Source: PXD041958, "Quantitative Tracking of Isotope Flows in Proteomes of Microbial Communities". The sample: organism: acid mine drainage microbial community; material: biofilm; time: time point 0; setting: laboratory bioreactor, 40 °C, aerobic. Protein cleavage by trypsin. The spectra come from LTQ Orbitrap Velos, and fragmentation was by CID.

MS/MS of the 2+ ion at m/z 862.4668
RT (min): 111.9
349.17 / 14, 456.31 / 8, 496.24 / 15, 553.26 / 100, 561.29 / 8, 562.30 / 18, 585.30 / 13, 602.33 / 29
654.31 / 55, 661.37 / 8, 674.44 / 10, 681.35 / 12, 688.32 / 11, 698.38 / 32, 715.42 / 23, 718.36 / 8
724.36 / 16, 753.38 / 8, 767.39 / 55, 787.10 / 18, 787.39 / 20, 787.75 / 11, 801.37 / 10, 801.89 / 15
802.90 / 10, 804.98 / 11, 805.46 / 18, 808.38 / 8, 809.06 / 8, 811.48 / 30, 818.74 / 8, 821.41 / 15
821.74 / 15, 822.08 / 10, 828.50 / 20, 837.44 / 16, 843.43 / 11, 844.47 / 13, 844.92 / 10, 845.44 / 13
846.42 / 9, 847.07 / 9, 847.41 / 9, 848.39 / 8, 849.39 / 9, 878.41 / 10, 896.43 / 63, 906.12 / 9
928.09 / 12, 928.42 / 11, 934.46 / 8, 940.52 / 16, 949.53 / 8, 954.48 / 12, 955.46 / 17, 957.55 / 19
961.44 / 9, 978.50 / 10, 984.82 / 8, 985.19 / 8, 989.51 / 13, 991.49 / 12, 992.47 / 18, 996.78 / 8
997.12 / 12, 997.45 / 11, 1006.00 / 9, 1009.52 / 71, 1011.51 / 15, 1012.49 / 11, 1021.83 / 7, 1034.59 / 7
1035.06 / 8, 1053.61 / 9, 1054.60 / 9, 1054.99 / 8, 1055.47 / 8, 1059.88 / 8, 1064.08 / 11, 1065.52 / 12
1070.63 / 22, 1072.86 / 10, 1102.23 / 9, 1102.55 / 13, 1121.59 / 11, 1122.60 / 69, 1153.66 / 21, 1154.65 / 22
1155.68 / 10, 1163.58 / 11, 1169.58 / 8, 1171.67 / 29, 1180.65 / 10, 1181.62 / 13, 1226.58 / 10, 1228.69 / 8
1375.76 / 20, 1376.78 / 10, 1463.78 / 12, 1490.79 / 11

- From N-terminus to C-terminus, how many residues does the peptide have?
  15 residues long.

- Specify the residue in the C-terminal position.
  Lysine, written K.

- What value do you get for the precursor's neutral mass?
  1722.919 Da, obtained as 2 × (m/z − 1.00728).

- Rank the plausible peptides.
  IFNNLLLELTGFDSK (prob. 0.99)

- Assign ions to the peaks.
  y5 553.26, y9 1009.52, y10 1122.60, y8 896.43, y6 654.31, y7 767.39, b6-NH3 698.38, b7-NH3 811.48, b10 1171.67, b5 602.33, b6 715.42, b10-NH3 1154.65, b9 1070.63, b10-H2O 1153.66, b7 828.50, b12 1375.76, b8 957.55, b8-NH3 940.52, y4 496.24, y3 349.17, b5-NH3 585.30, y9-H2O 991.49, y13 1463.78, b13 1490.79, y8-H2O 878.41, b9-NH3 1053.61, b11 1228.69